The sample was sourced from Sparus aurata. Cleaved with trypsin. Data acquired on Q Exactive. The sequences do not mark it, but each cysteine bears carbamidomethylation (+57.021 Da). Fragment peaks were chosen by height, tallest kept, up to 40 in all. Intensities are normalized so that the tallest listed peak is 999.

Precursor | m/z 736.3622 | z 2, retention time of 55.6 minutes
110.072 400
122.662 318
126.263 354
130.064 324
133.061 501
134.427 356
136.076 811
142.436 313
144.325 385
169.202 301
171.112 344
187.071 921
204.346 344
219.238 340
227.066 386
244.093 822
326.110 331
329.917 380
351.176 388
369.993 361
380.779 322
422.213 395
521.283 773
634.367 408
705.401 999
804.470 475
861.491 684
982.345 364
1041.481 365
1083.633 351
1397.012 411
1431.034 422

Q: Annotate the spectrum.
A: 133.061 is y1 +N, 351.176 is b3 +VNH, 422.213 is b4 +A, 521.283 is b5 +V, 634.367 is b6 +L, 705.401 is b7 +A, 804.470 is b8 +V, 861.491 is b9 +G, 244.093 is y2-H2O, 171.112 is int AV, 187.071 is int GE, 110.072 is Imm-H, 136.076 is Imm-Y

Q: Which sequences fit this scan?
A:
* VNHAVLAVGYGEEN: 99%

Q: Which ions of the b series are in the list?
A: b3, b4, b5, b6, b7, b8 and b9.

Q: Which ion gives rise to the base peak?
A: What appears at m/z 705.401 is b7, namely the first 7 residues (VNHAVLA), charge 1+.

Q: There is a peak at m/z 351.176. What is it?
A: The signal at m/z 351.176 corresponds to b3, namely the first 3 residues (VNH), charge 1+.